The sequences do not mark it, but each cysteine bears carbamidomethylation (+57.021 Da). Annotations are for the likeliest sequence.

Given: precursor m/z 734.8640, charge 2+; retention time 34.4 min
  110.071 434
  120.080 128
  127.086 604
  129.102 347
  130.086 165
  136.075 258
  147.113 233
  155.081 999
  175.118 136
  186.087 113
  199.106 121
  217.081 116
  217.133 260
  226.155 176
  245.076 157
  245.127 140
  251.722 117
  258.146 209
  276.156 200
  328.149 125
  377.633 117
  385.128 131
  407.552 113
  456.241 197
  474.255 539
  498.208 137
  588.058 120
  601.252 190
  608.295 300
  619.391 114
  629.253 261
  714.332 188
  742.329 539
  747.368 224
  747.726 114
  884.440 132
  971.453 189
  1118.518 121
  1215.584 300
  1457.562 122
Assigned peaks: y1 147.113, y2 276.156, y4 474.255, y6 747.368, y7 884.440, y8 971.453, y9 1118.518, y10 1215.584, y10²⁺ 608.295, b2 155.081, y1-H2O 129.102, y1-NH3 130.086, y2-H2O 258.146, y4-H2O 456.241, a2 127.086, a3 226.155, internal PT 199.106, internal PF-CO 217.133, internal PF 245.127, internal PTE 328.149, internal SHC 385.128, internal PFSHC 629.253, internal PFSHCL 742.329, immonium H 110.071, immonium F 120.080
Proposed sequence: GPVPFSHCLPTEK
How sure: almost certain
Modified residues: only the fixed ones
Error: -3.1 ppm
Bonds covered: 9 of 12
Precursor neutral mass: 1467.713 Da

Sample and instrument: These are HCD spectra. The peptides are synthetic standards.